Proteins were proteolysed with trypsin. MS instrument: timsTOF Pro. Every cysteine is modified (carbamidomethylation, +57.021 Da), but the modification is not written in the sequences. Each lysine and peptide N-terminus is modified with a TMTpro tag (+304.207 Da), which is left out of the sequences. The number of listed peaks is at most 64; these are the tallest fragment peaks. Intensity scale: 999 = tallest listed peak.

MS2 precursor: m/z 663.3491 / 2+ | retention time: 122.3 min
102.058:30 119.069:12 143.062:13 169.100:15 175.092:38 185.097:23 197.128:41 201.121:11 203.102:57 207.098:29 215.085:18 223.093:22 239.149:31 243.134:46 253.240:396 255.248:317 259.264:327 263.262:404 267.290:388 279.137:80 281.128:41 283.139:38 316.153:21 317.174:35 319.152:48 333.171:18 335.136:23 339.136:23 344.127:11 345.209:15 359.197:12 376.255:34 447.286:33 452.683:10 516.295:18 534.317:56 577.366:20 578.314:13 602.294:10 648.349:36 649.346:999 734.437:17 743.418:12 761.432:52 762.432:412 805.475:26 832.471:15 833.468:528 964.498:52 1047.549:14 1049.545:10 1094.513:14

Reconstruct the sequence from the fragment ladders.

Precursor m/z 663.3491 at 2+ works out to 1324.684 Da neutral mass.

Beginning at a proton (1.007), read the b ions from the N-terminus:
b1 376.255: +375.248 = A with the terminal +304.21
b2 447.286: +71.031 = A
b3 534.317: +87.031 = S
b4 649.346: +115.029 = D
b5 762.432: +113.086 = L/I
b6 833.468: +71.036 = A
b7 964.498: +131.030 = M
From the last b ion to the whole peptide (MH+, less water): 343.18 = unidentified residues

These singly charged ions give only part of the sequence: AASDLAM<343.18>. Read L as L or I.

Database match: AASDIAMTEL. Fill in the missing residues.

- TEL: calculated 343.174, observed 343.18
Whole peptide: calculated 1324.687 Da, measured 1324.684.

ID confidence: confident, 99%
Assigned peaks: 243.13 is y(2)-18; 376.26 is b(1); 447.29 is b(2); 534.32 is b(3); 649.35 is b(4); 734.44 is a(5); 762.43 is b(5); 805.48 is a(6); 833.47 is b(6); 964.50 is b(7); 1047.55 is b(8)-18